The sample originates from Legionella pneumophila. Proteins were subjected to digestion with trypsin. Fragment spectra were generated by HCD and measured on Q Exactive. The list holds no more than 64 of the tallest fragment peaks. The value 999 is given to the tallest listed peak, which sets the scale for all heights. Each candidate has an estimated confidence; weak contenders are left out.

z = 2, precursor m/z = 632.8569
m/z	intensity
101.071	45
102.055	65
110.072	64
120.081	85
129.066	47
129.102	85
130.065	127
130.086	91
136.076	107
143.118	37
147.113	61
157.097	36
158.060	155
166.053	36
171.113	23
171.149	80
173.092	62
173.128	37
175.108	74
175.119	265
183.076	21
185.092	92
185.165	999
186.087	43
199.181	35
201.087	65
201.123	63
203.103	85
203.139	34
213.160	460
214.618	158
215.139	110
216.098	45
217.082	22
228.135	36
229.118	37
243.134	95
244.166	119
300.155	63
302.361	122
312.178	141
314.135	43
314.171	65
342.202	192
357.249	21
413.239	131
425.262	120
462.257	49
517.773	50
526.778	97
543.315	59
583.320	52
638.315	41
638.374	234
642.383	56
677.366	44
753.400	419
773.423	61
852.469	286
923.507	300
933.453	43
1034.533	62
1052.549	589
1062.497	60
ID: VIEAVDNVLHR
How sure: secure, 99%
Backbone bonds with an ion: 9 of 10
Species: Legionella pneumophila
Residues whose order the peaks leave open: N7-V8
Marked peaks: [(102.06, "Imm-E"), (110.07, "Imm-H"), (143.12, "AV-CO internal"), (171.11, "AV internal"), (173.09, "EA-CO internal"), (175.12, "y1+"), (183.08, "EA-H2O internal"), (185.17, "a2+"), (201.09, "EA internal"), (213.16, "b2+"), (215.14, "IE-CO internal"), (243.13, "IE internal"), (300.16, "EAV internal"), (312.18, "y2+"), (314.17, "IEA internal"), (342.20, "b3+"), (413.24, "b4+"), (425.26, "y3+"), (462.26, "y8++"), (517.77, "y9-H2O++"), (526.78, "y9++"), (583.32, "y10++"), (638.37, "y5+"), (753.40, "y6+"), (852.47, "y7+"), (923.51, "y8+"), (1034.53, "y9-H2O+"), (1052.55, "y9+")]